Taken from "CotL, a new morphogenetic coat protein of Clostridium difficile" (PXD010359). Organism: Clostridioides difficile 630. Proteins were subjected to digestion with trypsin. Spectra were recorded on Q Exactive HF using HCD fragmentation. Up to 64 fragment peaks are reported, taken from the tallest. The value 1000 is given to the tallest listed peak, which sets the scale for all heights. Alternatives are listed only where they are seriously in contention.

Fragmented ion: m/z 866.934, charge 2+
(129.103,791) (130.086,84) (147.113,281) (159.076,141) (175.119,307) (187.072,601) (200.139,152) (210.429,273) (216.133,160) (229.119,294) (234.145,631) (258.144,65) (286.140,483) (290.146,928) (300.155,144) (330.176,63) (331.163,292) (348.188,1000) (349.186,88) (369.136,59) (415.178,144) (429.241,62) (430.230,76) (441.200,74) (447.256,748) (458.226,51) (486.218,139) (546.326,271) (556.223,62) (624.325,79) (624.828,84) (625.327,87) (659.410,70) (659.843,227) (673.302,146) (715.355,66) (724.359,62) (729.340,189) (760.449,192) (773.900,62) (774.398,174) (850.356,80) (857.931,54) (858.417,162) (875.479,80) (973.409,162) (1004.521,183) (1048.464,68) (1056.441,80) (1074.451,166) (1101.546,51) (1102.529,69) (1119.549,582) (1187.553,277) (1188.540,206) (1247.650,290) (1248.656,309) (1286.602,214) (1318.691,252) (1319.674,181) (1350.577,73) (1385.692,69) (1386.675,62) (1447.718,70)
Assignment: GEVEAKDEDTLVVNSK
Probability correct: 0.99
Not ruled out: nothing close
Mods: none
Explained intensity: 80%
Source protein: Glyceraldehyde-3-phosphate dehydrogenase (gapB, Q186X6)
Residues: 58-73
Observed mass: 1731.853 Da
Residues whose order the peaks leave open: G1-E2
Interpreted peaks:
mz,ion
348.188,y3
129.103,y1-18
447.256,y4
234.145,y2
187.072,b2
1119.549,y10
286.140,b3
1248.656,y11 iso1
229.119,internal-EV
331.163,y3-17
1247.650,y11
147.113,y1
1187.553,b11
546.326,y5
1318.691,y12
659.843,y12^2
1286.602,b12
760.449,y7
729.340,b7
1004.521,y9
1074.451,b10
973.409,b9
858.417,prec-17^2
216.133,y2-18
200.139,internal-AK
300.155,internal-VEA
415.178,b4
159.076,a2
486.218,b5
625.327,y11^2 iso2
624.828,y11^2 iso1
130.086,y1-17
875.479,y8
1056.441,b10-18
624.325,y11^2
430.230,y4-17
1447.718,y13
659.410,y6
1385.692,b13
1102.529,y10-17
715.355,y13-18^2
258.144,a3
330.176,y3-18
724.359,y13^2
773.900,y14^2
429.241,y4-18
857.931,prec-18^2
1101.546,y10-18
458.226,a5